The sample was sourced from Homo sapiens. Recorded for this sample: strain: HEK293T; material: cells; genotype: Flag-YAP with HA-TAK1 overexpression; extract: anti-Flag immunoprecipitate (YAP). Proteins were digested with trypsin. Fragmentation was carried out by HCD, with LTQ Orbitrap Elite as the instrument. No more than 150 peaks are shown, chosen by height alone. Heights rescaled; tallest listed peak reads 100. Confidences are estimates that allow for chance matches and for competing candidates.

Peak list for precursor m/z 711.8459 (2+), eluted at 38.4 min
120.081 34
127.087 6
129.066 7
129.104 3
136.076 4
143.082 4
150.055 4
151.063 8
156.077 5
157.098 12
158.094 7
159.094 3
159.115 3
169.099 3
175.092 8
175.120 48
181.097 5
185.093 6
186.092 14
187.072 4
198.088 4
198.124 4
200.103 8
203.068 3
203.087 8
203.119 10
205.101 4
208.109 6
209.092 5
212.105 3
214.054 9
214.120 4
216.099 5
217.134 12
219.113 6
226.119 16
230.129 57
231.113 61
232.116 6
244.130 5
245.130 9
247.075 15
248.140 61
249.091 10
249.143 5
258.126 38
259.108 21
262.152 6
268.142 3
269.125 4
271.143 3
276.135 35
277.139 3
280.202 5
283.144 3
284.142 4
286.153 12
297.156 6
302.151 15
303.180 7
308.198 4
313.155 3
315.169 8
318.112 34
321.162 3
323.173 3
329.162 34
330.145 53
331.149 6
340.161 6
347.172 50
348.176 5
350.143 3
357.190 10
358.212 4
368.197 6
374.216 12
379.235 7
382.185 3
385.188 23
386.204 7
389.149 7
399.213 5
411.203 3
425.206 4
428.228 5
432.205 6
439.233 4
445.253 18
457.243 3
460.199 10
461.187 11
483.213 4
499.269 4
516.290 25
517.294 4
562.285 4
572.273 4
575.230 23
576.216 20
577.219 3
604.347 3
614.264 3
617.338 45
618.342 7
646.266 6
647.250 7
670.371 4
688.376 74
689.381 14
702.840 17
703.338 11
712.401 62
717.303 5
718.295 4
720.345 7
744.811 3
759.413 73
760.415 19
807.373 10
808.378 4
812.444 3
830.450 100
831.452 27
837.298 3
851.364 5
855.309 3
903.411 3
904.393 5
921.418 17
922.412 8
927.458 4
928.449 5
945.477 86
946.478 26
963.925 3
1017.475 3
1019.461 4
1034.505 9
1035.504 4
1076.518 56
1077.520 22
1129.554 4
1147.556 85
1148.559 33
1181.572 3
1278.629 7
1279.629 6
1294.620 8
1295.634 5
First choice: QFAMDAAATAAAQR
ID confidence: confident, 99%
Alternative assignments: none found
Mods: none
Chemical formula: C59H95N19O20S
Theoretical neutral mass: 1421.6721 Da
Mass error: +3.6 ppm
Explained intensity: 70%
Bonds covered: 13 of 13
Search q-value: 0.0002
Peak annotations:
ion	m/z
Imm-F	120.081
internal AA	143.082
y1-17	158.094
internal AM-28	175.092
y1	175.120
internal DA	187.072
internal AQ	200.103
internal AM	203.087
internal AAA	214.120
internal FA	219.113
internal AAT-18	226.119
internal AAT	244.130
internal MD	247.075
a2	248.140
a2 iso1	249.143
b2-18	258.126
b2-17	259.108
internal AAQ	271.143
b2	276.135
b2 iso1	277.139
y2-17	286.153
y2	303.180
internal AAAT	315.169
internal AMD	318.112
b3-18	329.162
b3-17	330.145
b3-17 iso1	331.149
b3	347.172
b3 iso1	348.176
y3-17	357.190
y3	374.216
internal AMDA	389.149
y4-17	428.228
y4	445.253
b4-18	460.199
b4-17	461.187
y5-17	499.269
y5	516.290
y5 iso1	517.294
b5-18	575.230
b5-17	576.216
b5-17 iso1	577.219
y6	617.338
y6 iso1	618.342
b6-18	646.266
b6-17	647.250
y7-18	670.371
y7	688.376
y7 iso1	689.381
precursor-18^2+	702.840
precursor-18^2+ iso1	703.338
b7-18	717.303
b7-17	718.295
y8	759.413
y8 iso1	760.415
y9-18	812.444
y9	830.450
y9 iso1	831.452
y10-18	927.458
y10-17	928.449
y10	945.477
y10 iso1	946.478
y11	1076.518
y11 iso1	1077.520
y12-18	1129.554
y12	1147.556
y12 iso1	1148.559
y13	1294.620
y13 iso1	1295.634